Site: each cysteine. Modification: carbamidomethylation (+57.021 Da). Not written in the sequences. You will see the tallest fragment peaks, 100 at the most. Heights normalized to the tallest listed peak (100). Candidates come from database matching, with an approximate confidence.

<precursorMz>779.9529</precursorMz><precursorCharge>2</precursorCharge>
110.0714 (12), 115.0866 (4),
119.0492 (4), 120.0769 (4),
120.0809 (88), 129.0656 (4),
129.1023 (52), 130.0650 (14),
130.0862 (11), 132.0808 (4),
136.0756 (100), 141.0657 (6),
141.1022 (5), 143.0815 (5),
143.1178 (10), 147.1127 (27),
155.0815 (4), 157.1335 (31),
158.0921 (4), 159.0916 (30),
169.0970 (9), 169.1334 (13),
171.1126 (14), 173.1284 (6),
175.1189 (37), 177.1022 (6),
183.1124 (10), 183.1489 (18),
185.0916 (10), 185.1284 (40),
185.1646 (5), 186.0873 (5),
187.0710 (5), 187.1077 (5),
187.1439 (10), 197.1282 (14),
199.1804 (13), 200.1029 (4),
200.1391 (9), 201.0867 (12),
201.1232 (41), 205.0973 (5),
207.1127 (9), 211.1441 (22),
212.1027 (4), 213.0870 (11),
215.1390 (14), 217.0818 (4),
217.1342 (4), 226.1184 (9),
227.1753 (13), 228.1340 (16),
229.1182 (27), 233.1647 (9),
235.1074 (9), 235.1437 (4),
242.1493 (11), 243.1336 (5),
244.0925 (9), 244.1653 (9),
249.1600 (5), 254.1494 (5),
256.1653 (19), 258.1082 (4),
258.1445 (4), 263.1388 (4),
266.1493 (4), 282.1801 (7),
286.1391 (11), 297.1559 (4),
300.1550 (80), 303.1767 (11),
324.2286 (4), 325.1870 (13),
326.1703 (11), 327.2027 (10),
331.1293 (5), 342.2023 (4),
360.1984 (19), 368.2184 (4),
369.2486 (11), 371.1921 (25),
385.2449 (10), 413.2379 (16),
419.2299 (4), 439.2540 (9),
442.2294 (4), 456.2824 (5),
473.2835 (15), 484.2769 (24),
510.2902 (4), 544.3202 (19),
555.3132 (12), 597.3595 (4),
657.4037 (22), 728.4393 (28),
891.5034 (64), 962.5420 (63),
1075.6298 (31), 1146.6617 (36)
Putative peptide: ALDLALAYALAIGGAR
Est. probability: 50%
Could also be: ALDIALAYALAIGGAR (prob. 50%)
Leucine and isoleucine cannot be told apart here.
Neutral mass: 1557.891 Da
Fragment ions (top candidate): 136.0756 is immonium Y, 300.1550 is b3, 891.5034 is y9, 962.5420 is y10, 201.1232 is int LD-CO, 185.1284 is b2, 175.1189 is y1, 1146.6617 is y12, 157.1335 is a2, 1075.6298 is y11, 728.4393 is y8, 229.1182 is int LD, 484.2769 is b5, 657.4037 is y7, 360.1984 is y4, 544.3202 is y6, 256.1653 is int ALA, 228.1340 is int IGG, 413.2379 is b4, 473.2835 is y5, 171.1126 is int IG, 303.1767 is y3, 369.2486 is int LALA, 242.1493 is int AIG, 143.1178 is int IG-CO, 385.2449 is a4, 207.1127 is int AY-CO, 235.1074 is int AY, 456.2824 is a5, 186.0873 is int GGA, 597.3595 is b6, 129.0656 is int GA, 419.2299 is int ALAY, 342.2023 is int LDL, 158.0921 is y1-NH3

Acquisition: Enzymatic digestion was performed using trypsin. Fragmentation was carried out by HCD, with Q Exactive as the instrument.